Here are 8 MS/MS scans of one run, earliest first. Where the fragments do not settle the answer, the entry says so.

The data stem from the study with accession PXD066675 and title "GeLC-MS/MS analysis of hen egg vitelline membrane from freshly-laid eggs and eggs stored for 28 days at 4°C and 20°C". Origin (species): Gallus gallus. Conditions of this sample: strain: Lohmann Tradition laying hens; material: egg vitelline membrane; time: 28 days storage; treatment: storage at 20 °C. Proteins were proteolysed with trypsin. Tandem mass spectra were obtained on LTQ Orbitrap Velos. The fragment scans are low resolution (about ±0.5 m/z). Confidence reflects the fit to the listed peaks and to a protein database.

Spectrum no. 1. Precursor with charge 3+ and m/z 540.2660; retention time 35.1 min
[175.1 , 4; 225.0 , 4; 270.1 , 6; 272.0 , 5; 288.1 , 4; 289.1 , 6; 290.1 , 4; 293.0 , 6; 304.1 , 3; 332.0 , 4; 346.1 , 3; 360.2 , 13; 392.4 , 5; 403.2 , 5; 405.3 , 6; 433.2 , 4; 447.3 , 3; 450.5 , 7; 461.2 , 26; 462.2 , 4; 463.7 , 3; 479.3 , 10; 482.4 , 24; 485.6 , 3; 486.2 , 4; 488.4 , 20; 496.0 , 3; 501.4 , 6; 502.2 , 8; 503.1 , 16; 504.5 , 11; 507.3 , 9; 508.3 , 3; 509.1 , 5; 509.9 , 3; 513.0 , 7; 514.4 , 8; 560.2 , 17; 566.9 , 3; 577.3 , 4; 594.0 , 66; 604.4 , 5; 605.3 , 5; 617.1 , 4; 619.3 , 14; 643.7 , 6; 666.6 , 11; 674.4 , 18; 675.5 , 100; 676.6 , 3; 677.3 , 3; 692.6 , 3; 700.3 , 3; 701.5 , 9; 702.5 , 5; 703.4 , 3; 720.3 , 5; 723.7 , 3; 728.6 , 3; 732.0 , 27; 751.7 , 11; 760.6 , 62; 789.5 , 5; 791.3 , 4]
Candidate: VGLYTQC[+57.0215]M[+15.9949]GPAHLR, 50% or VGLYTQC[+57.0215]MGP[+15.9949]AHLR, 15% or VGLYTQC[+57.0215]MGPAH[+15.9949]LR, 10%
Explained peaks, assuming the first:
y11(2+)	675.5
y10(2+)	594.0
y13(2+)	760.6
y12(2+)	732.0
y12(3+)	488.4
b12(2+) or y11-18(2+)	666.6
y8(2+) or y4-17	479.3
y13(3+)	507.3
b4	433.2
y1	175.1

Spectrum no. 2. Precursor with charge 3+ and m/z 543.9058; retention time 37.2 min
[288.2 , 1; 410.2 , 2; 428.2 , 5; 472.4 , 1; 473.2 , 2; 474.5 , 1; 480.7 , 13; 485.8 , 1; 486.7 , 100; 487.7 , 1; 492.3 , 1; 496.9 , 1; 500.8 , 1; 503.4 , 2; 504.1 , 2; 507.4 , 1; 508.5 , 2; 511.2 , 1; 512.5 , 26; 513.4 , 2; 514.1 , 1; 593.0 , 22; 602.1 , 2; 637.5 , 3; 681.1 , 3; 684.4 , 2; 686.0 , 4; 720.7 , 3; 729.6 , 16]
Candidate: GDPSAWSWGAEAH[+15.9949]SR, 40% or GDPSAW[+15.9949]SWGAEAHSR, 20% or GDPSAWSW[+15.9949]GAEAHSR, 10%
Explained peaks, assuming the first:
y13(3+)	486.7
y10-18(2+) or y10-17(2+)	593.0
y13(2+)	729.6
y13-18(3+)	480.7
b5	428.2
y6	686.0
y12(2+)	681.1
y11(2+)	637.5
y10(2+)	602.1

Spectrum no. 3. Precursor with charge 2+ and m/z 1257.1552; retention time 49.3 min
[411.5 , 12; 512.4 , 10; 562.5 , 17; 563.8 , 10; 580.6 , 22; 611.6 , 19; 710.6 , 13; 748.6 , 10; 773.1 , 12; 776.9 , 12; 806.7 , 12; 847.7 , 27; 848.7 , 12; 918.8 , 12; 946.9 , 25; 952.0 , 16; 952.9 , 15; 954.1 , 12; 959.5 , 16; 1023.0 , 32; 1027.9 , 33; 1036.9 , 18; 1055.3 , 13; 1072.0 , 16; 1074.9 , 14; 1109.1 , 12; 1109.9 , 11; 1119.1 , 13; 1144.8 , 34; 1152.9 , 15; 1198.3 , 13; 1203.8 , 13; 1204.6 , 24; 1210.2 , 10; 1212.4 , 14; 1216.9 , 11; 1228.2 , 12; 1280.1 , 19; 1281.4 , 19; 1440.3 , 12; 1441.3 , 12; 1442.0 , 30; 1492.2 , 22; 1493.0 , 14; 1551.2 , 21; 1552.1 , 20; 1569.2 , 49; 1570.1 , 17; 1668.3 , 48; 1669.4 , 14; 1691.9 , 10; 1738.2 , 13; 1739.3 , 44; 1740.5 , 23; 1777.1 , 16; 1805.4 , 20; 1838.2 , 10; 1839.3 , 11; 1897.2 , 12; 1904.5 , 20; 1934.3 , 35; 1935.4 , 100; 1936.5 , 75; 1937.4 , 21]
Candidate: AVAGSH[+57.0215]PVAVQC[+57.0215]QEAQLVVTVHR, 50% or [+57.0215]-AVAGSHPVAVQC[+57.0215]QEAQLVVTVHR, 15%
Explained peaks, assuming the first:
y17	1934.3
y9	1023.0
b9	847.7
b10	946.9
b6	580.6
y11	1280.1
y5	611.6
b6-18	562.5
b11	1074.9
y6	710.6
y15	1738.2
y3	411.5
b9 iso1	848.7
a10	918.8
y7-17	806.7
b12-18	1216.9
a8	748.6

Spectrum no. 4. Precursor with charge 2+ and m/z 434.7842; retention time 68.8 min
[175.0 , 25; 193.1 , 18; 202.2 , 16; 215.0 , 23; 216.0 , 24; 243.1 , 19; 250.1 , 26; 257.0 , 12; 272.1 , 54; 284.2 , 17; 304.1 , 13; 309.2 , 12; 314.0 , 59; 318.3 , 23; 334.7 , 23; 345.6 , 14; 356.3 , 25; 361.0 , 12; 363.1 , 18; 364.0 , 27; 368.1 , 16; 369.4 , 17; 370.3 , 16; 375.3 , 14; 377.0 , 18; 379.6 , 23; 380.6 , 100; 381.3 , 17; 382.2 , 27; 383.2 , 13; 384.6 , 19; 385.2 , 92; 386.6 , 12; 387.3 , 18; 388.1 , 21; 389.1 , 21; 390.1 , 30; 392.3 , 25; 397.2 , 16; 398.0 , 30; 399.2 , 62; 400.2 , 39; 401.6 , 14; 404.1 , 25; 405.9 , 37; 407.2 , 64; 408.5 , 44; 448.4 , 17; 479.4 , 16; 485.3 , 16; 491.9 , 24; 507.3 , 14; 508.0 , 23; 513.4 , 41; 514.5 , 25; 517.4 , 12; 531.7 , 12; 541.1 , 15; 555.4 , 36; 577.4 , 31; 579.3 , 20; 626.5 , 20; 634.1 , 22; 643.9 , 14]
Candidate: ELLKIPR, 99%
Elemental formula: C40H73N11O10 | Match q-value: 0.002 | Cleavage: one end was not made by the enzyme
Explained peaks:
y3	385.2
y5(2+)	314.0
y2	272.1
y4	513.4
b3	356.3
y1	175.0
a2	215.0
y5	626.5
b5-18	579.3
b2	243.1

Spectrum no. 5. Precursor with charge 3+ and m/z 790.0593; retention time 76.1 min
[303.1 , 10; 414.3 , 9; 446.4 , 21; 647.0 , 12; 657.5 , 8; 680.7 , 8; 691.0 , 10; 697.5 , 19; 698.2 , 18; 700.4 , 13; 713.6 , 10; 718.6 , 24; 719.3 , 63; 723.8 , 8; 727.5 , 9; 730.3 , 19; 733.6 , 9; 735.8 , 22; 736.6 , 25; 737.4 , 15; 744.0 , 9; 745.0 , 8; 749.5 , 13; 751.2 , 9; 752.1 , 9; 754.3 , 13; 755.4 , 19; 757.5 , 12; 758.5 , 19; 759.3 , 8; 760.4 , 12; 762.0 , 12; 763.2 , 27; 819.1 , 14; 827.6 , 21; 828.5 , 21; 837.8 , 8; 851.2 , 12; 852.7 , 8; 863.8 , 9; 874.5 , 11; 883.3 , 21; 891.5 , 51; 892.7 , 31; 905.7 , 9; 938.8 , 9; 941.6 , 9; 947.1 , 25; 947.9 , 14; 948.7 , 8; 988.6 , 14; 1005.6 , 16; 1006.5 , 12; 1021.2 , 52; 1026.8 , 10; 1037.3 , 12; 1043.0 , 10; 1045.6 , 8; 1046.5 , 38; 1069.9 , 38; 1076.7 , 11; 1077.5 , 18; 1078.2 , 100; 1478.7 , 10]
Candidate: TINFEKLTEWTNPNTM[+15.9949]EKR, 40% or TINFEKLTEWTNP[+15.9949]NTMEKR, 35%
Explained peaks, assuming the first:
y7	891.5
y7 iso1	892.7
y15(2+)	947.1
b7-18	828.5
y7(2+)	446.4
y17(2+)	1077.5
y8	1005.6
y8-17	988.6
y12(2+)	762.0
y8 iso1	1006.5
y10(2+)	647.0
b9	1076.7
y7-17	874.5
y3-18	414.3
b6	733.6
y5 or y16(3+)	680.7

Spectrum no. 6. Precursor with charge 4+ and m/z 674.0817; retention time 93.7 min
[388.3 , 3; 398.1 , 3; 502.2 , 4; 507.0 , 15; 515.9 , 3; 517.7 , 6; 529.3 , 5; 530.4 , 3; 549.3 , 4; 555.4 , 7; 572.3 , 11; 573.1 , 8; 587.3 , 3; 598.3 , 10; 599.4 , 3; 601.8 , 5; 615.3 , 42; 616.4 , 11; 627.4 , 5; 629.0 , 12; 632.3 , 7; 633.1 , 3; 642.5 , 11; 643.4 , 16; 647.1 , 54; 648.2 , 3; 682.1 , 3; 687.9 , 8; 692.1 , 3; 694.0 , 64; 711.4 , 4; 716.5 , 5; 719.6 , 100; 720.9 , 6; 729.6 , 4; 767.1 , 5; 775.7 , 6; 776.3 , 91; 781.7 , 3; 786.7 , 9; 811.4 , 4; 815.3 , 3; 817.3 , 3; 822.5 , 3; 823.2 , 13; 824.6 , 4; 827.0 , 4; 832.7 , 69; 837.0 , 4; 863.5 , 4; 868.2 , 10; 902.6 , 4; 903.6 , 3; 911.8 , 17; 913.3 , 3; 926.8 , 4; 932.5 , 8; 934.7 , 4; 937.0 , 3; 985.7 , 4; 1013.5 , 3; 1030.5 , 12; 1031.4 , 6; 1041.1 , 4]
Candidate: NLC[+57.0215]NIPC[+57.0215]SALLSSDITASVNC[+57.0215]AK[+57.0215]K, 60% or NLC[+57.0215]NIPC[+57.0215]SALLSSDITASVNC[+57.0215]AKK[+57.0215], 5%
Explained peaks, assuming the first:
y13(2+)	719.6
y6 or y14(2+)	776.3
y15(2+)	832.7
y19(3+)	694.0
b5	615.3
y17(2+)	911.8
b9	1030.5
b11(2+)	629.0
b5 iso1	616.4
b10(2+)	572.3
b5-17	598.3
y16(2+)	868.2
b9 iso1	1031.4
y7	863.5
b4	502.2
b3	388.3
b5-17 iso1	599.4

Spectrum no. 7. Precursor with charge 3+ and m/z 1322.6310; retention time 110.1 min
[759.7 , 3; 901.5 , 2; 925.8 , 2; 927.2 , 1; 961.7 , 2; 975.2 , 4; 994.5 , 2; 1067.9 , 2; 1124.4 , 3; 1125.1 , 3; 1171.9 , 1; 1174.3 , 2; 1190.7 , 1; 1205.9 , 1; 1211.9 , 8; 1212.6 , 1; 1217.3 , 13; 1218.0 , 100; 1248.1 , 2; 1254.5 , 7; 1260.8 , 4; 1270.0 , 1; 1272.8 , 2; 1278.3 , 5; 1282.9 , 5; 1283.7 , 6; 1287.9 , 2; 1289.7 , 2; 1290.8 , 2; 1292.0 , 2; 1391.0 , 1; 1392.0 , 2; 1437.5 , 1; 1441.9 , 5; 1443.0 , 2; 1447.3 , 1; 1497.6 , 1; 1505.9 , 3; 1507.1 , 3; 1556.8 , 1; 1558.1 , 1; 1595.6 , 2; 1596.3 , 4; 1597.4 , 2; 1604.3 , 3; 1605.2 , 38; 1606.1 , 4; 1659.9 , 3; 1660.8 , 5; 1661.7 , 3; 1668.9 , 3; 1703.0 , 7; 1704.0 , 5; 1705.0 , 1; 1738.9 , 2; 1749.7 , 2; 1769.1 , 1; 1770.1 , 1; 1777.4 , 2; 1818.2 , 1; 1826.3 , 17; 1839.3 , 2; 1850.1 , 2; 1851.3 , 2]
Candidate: STQPGC[+57.0215]QPTQTTDAFVLFHFPVTQC[+57.0215]GTTVQVIEDR, 90%
Elemental formula: C172H265N47O57S2 | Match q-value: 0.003 | Source protein: Zona pellucida glycoprotein 1 (ZP1, A0A8V0Z7G6) | Cleavage: one end was not made by the enzyme
Explained peaks:
y22(2+)	1282.9
y11-17	1260.8
y16	1850.1
y16 iso1	1851.3

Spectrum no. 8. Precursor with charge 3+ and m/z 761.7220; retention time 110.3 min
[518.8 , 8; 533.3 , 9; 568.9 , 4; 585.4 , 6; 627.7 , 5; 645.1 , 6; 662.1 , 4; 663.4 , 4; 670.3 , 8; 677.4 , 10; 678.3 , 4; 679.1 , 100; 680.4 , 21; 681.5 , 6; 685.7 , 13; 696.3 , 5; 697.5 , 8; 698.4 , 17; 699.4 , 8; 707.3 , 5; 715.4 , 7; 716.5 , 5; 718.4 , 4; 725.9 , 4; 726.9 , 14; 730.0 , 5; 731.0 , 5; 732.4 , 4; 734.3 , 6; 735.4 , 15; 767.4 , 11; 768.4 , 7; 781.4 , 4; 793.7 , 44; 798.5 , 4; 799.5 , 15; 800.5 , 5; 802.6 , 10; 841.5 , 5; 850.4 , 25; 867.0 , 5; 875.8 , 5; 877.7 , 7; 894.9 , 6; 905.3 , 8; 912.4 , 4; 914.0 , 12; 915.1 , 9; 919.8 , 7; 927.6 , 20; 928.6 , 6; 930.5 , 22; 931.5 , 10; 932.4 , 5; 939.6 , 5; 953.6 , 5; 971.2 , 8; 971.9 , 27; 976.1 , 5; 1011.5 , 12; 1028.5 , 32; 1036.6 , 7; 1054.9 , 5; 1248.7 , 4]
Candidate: DILDQITKPN[+0.9840]DVYSFSLASR, 90%
Elemental formula: C101H159N25O35 | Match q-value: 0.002 | Source protein: OVA (OVA, A0A2H4Y7V4)
Explained peaks:
y12(2+)	679.1
y14(2+)	793.7
y18(2+)	1028.5
y17(2+)	971.9
y15(2+)	850.4
y8	930.5
y6	680.4
b8	927.6
b6	698.4
b7	799.5
y18(3+)	685.7
b18(2+) or y9-18	1011.5
y16(2+)	914.0
y7	767.4
b14(2+)	802.6
y8 iso1	931.5
b12(2+)	677.4
y5	533.3
b6 iso1	699.4
y7 iso1	768.4
y6 iso1	681.5
b5	585.4
b8 iso1	928.6
b17(2+)	976.1
b7 iso1	800.5
y8-18	912.4
b7-18	781.4
y6-17	663.4